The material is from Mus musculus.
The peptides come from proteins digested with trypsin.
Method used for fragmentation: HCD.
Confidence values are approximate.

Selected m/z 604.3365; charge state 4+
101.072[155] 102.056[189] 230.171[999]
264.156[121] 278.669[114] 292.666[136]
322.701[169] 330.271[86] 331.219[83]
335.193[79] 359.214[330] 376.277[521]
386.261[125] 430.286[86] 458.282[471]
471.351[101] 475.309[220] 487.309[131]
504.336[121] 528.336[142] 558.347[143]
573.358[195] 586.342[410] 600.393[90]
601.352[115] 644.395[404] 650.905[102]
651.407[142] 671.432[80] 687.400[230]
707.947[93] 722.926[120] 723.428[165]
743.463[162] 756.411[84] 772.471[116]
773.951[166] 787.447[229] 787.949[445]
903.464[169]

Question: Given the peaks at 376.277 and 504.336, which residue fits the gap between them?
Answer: For a gap of 128.059, the match is glutamine (Q), with residue mass 128.059.

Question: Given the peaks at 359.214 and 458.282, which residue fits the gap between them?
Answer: The peaks are 99.068 apart, matching valine (V) with residue mass 99.068.

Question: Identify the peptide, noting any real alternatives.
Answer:
1. [+229.1629]-EVQTSELK[+229.1629]AEVAS[+79.9663]QK[+229.1629] - 0.99

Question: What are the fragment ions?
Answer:
376.277	y1
504.336	y2
359.214	b1
458.282	b2
586.342	b3
903.464	b6
722.926	b9²⁺
787.447	b10²⁺
487.309	y2-NH3
573.358	y3-H3PO4
644.395	y4-H3PO4
322.701	y4-H3PO4²⁺
743.463	y5-H3PO4
650.905	y8-H3PO4²⁺
756.411	b5-H2O
331.219	a1
430.286	a2
558.347	a3
471.351	internal-LK[+229.1629]
600.393	internal-ELK[+229.1629]
671.432	internal-ELK[+229.1629]A
101.072	imm Q
102.056	imm E
230.171	cleaved tag
651.407	y8-H3PO4²⁺ isotope
723.428	b9²⁺ isotope

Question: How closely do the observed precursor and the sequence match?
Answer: Calc. m/z 604.3341, error +3.9 ppm.

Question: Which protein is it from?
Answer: Band 4.1-like protein 2 (Epb41l2, O70318), residues 189 to 203.